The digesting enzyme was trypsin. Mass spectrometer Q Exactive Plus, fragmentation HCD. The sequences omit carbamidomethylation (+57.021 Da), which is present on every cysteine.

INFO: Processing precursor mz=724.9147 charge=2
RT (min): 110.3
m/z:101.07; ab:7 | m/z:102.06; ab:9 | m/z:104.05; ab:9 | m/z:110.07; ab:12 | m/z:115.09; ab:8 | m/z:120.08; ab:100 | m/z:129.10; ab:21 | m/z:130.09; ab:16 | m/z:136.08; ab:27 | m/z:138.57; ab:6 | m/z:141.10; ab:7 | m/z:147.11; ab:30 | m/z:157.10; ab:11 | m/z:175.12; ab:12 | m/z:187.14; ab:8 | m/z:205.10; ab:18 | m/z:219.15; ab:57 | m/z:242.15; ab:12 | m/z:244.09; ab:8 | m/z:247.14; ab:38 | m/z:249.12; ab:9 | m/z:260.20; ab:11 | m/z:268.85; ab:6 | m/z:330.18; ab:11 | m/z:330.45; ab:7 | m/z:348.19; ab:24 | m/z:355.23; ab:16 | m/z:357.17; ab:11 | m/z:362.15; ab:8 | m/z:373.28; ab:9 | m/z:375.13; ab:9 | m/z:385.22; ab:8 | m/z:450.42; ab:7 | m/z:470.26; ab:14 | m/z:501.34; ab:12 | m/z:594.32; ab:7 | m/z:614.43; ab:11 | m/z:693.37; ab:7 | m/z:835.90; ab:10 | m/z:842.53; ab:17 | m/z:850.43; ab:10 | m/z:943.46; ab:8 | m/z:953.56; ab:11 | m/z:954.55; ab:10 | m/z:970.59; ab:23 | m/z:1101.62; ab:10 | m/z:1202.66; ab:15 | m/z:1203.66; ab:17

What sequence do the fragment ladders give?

Since the precursor at m/z 724.9147 has charge 2+, its neutral mass is 1447.815 Da.

y ions, from the C-terminus, starting at water plus a proton (19.018):
y1 147.11: +128.09 = K
y2 260.20: +113.09 = L/I
y3 373.28: +113.08 = L/I
y4 501.34: +128.06 = Q
y5 614.43: +113.09 = L/I
y7 842.53: +228.10 = a gap, perhaps D + L/I, or E + V, or M + P, or N + N
y8 970.59: +128.06 = Q
y9 1101.62: +131.03 = M
y10 1202.66: +101.04 = T
The whole peptide (MH+) lies 246.16 above the last y ion, matching unidentified residues

b ladder as read from the N-terminus, with a proton (1.007) as the base:
b2 247.14: +246.13 = a gap, perhaps F + V
b3 348.19: +101.05 = T

Result: <246.13>TMQ<228.10>LQLLK, incomplete where a mass is shown. L = Leu or Ile.

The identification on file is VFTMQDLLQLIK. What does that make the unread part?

246.13 = VF (calculated 246.137)
228.10 = DL (calculated 228.111)
Calculated mass 1447.811 Da; observed 1447.815 Da.

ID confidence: 0.99
Peak labels: 147.11 [y1], 260.20 [y2], 373.28 [y3], 501.34 [y4], 614.43 [y5], 842.53 [y7], 970.59 [y8], 1101.62 [y9], 1202.66 [y10], 247.14 [b2], 348.19 [b3], 129.10 [y1-H2O], 130.09 [y1-NH3], 953.56 [y8-NH3], 330.18 [b3-H2O], 219.15 [a2], 242.15 [internal-LQ], 244.09 [internal-QD], 249.12 [internal-FT], 355.23 [internal-LLQ], 357.17 [internal-QDL], 375.13 [internal-MQD], 470.26 [internal-QDLL], 101.07 [Imm-Q], 104.05 [Imm-M], 120.08 [Imm-F], 1203.66 [y10 M+1]